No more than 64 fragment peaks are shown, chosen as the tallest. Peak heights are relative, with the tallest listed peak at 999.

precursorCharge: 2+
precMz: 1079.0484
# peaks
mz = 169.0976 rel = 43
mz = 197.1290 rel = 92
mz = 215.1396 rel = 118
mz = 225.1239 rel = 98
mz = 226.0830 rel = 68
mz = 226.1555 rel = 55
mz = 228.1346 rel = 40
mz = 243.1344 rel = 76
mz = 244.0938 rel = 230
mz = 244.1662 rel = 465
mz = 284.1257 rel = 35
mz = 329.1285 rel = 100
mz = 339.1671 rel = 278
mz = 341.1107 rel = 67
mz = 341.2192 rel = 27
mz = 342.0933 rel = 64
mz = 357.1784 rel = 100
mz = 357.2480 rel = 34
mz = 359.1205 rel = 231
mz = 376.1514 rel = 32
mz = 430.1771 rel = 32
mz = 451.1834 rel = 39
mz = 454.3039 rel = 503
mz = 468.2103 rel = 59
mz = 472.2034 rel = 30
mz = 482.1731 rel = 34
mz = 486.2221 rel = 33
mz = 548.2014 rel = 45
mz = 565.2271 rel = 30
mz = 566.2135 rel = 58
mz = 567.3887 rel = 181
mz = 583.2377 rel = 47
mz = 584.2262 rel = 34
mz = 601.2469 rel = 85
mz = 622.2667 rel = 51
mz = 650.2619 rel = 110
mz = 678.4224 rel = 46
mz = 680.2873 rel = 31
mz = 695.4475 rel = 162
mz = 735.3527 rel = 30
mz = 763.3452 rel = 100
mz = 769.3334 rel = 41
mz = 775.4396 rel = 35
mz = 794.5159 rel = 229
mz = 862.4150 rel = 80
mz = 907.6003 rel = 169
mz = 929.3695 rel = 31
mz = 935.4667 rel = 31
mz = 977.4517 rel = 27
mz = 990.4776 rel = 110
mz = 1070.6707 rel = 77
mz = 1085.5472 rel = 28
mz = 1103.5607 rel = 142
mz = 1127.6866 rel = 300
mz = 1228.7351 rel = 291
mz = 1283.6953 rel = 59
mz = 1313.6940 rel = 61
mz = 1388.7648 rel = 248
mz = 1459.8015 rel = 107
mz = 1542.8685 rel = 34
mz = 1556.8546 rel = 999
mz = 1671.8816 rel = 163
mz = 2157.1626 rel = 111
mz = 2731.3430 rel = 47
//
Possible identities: {"ELNEDPAC(+57.02)TGYIVQLPLPK": 0.99}
Precursor mass error: -0.1 ppm | Explained intensity: 82% | Cleavages seen: 16 of 18 | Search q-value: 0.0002 | Protein: Bifunctional protein FolD (folD, A0ABY3YZT5) | Position in protein: 84-102 | Organism: Streptomyces rimosus | Measured neutral mass: 2156.082 Da | Order not shown by the fragments: E1-L2, P18-K19
Matched peaks:
mz,ion
244.17,y2
357.25,y3
454.30,y4
567.39,y5
695.45,y6
794.52,y7
907.60,y8
1070.67,y9
1127.69,y10
1228.74,y11
1388.76,y12
1459.80,y13
1556.85,y14
1671.88,y15
243.13,b2
357.18,b3
486.22,b4
601.25,b5
769.33,b7
929.37,b8
226.16,y2-H2O
678.42,y6-NH3
225.12,b2-H2O
339.17,b3-H2O
468.21,b4-H2O
583.24,b5-H2O
584.23,b5-NH3
680.29,b6-H2O
215.14,a2
169.10,int(PA)
226.08,int(NE-H2O)
228.13,int(LN)
244.09,int(NE)
284.13,int(DPA)
329.13,int(PAC(+57.02))
341.11,int(NED-H2O)
341.22,int(IVQ)
359.12,int(NED)
430.18,int(PAC(+57.02)T)
472.20,int(LNED)
482.17,int(C(+57.02)TGY)
650.26,int(PAC(+57.02)TGY)

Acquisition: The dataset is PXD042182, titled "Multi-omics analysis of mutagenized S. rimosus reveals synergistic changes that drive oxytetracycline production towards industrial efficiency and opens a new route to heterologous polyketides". Sample origin: Streptomyces rimosus subsp. rimosus. The sample: material: cells. Proteolytic enzyme: trypsin. The measurements were made on Q Exactive HF. Charge deconvolution was applied to those fragments whose charge was readable.